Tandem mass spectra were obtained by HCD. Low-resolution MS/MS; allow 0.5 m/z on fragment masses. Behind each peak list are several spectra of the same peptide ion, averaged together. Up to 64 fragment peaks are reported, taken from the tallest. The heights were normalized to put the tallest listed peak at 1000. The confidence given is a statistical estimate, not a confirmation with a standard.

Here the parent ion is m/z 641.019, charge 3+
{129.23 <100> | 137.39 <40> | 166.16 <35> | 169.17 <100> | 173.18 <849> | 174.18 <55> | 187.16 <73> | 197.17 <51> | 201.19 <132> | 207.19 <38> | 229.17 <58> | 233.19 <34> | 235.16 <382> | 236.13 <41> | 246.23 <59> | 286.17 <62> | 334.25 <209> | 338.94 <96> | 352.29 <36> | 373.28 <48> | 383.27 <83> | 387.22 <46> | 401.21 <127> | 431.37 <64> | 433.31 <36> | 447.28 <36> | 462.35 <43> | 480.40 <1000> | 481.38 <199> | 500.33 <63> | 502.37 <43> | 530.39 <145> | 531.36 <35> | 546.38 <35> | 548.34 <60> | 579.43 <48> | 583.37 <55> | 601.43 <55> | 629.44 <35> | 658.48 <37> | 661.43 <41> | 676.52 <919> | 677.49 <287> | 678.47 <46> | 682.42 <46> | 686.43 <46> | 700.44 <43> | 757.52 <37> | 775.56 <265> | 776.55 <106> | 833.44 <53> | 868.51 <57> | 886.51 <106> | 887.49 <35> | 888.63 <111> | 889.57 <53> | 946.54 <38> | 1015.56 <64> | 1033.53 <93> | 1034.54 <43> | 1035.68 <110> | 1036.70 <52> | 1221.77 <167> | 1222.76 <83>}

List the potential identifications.
SIGDIDVGEFIVPVPHVK
Conf.: 99%

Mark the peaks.
129.23,y1-H2O+
173.18,a2+
201.19,b2+
229.17,y2-NH3+
246.23,y2+
338.94,y6++
373.28,b4+
383.27,y3+
462.35,y4-H2O+
480.40,y4+
481.38,y4+ isotope
579.43,y5+
601.43,b6+
658.48,y6-H2O+
676.52,y6+
677.49,y6+ isotope
682.42,b7-H2O+
700.44,b7+
775.56,y7+
776.55,y7+ isotope
868.51,b9-H2O+
886.51,b9+
887.49,b9+ isotope
888.63,y8+
889.57,y8+ isotope
1015.56,b10-H2O+
1033.53,b10+
1034.54,b10+ isotope
1035.68,y9+
1036.70,y9+ isotope
1221.77,y11+
1222.76,y11+ isotope

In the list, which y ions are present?
y2, y3, y4, y5, y6, y7, y8, y9 and y11.